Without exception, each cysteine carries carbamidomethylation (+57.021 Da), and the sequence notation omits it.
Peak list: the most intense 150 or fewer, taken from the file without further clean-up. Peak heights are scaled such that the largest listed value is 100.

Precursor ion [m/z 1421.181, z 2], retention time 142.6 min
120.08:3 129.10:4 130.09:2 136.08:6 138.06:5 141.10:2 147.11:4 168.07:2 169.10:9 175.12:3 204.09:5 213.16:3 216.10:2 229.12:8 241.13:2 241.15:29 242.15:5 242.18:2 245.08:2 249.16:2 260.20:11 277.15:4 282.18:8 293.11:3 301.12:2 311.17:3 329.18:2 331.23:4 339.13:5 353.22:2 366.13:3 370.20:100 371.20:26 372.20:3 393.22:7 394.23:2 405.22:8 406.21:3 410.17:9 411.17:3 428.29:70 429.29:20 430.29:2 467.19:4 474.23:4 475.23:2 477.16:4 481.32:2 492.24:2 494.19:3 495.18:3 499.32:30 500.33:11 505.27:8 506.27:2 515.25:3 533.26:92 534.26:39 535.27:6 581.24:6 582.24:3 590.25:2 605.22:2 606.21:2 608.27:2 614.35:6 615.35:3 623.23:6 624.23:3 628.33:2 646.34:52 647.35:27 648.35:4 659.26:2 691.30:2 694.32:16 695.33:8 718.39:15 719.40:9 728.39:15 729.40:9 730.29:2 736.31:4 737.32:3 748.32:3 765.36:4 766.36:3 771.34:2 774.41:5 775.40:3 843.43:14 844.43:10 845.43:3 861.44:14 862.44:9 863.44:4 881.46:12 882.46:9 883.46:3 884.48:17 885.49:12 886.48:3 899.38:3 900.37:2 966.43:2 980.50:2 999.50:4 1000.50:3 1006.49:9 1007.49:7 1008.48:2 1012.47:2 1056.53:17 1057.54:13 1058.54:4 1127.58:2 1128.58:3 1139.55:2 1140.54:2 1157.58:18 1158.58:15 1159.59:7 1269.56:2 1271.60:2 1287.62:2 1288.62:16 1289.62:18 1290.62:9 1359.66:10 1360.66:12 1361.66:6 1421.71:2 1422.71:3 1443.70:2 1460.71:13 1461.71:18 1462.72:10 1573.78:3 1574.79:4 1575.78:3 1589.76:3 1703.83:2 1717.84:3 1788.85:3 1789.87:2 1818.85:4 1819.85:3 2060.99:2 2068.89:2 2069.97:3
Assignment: (fo)-IVEYLQSYDEITAMTGDGVNDAPALK
Est. probability: 0.90
PTMs: formylation on the N-terminus
Formula: C124H193N29O45S
Cleavages seen: 21 of 25
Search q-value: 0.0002
Protein: Sarcoplasmic/endoplasmic reticulum calcium ATPase 1 (Atp2a1, Q8R429)
Residues: 687-712
Species: Mus musculus
Order not shown by the fragments: I1-V2, Y8-E10, G18-V19
Annotation: 129.10 = y1-H2O; 130.09 = y1-NH3; 136.08 = immonium Y; 141.10 = AP-CO internal; 147.11 = y1; 169.10 = AP internal; 213.16 = a2; 216.10 = QS internal; 229.12 = VE internal; 241.15 = b2; 242.18 = y2-H2O; 245.08 = DE internal; 249.16 = YL-CO internal; 260.20 = y2; 277.15 = YL internal; 282.18 = PAL internal; 293.11 = EY internal; 301.12 = NDA internal; 311.17 = LQS-H2O internal; 329.18 = LQS internal; 331.23 = y3; 353.22 = APAL internal; 370.20 = b3; 371.20 = b3 13C; 372.20 = b3 13C2; 405.22 = YLQ internal; 428.29 = y4; 429.29 = y4 13C; 430.29 = y4 13C2; 492.24 = YLQS internal; 494.19 = QSYD internal; 499.32 = y5; 500.33 = y5 13C; 505.27 = a4; 506.27 = a4 13C; 515.25 = b4-H2O; 533.26 = b4; 534.26 = b4 13C; 535.27 = b4 13C2; 614.35 = y6; 615.35 = y6 13C; 628.33 = b5-H2O; 646.34 = b5; 647.35 = b5 13C; 648.35 = b5 13C2; 728.39 = y7; 729.40 = y7 13C; 774.41 = b6; 843.43 = b7-H2O; 844.43 = b7-H2O 13C; 845.43 = b7-H2O 13C2; 861.44 = b7; 862.44 = b7 13C; 884.48 = y9; 885.49 = y9 13C; 886.48 = y9 13C2; 999.50 = y10; 1000.50 = y10 13C; 1006.49 = b8-H2O; 1007.49 = b8-H2O 13C; 1008.48 = b8-H2O 13C2; 1056.53 = y11; 1057.54 = y11 13C; 1058.54 = y11 13C2; 1140.54 = y12-NH3; 1157.58 = y12; 1158.58 = y12 13C; 1159.59 = y12 13C2; 1271.60 = y13-NH3; 1288.62 = y13; 1289.62 = y13 13C; 1290.62 = y13 13C2; 1359.66 = y14; 1360.66 = y14 13C; 1361.66 = y14 13C2; 1460.71 = y15; 1461.71 = y15 13C; 1462.72 = y15 13C2; 1573.78 = y16; 1574.79 = y16 13C; 1575.78 = y16 13C2

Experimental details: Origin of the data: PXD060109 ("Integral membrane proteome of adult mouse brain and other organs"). The biological source of the sample is Mus musculus. Sample conditions: genotype: wild type; material: skeletal muscle; extract: integral membrane fraction (carbonate-extracted); time: adult. The enzyme used for digestion was trypsin.